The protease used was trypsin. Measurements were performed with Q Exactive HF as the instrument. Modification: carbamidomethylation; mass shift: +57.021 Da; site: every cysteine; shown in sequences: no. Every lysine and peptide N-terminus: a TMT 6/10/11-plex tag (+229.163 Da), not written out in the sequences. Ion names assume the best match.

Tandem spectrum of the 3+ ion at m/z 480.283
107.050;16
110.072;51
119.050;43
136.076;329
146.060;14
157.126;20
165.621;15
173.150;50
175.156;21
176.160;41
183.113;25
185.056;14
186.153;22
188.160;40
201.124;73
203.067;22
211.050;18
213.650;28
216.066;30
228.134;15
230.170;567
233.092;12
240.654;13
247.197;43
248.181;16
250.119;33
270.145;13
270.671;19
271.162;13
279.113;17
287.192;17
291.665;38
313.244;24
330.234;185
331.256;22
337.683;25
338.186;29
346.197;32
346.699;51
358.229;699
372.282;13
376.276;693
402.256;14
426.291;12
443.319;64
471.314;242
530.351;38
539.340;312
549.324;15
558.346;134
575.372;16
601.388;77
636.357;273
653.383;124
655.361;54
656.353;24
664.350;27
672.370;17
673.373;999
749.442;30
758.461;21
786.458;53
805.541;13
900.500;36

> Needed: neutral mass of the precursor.
That works out to 1437.827 Da: (m/z − 1.00728) × 3.

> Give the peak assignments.
376.28: y1 +K
539.34: y2 +Y
653.38: y3 +N
358.23: b1 +Q
471.31: b2 +L
558.35: b3 +S
673.37: b4 +D
786.46: b5 +L
900.50: b6 +N
636.36: y3-NH3
749.44: y4-NH3
655.36: b4-H2O
330.23: a1
443.32: a2
530.35: a3
758.46: a5
183.11: internal-LS-H2O
185.06: internal-SD-H2O
201.12: internal-LS
203.07: internal-SD
228.13: internal-LN
136.08: imm. Y
230.17: tag ion

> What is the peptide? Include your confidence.
1. QLSDLNYK (99%)

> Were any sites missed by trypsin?
No missed sites.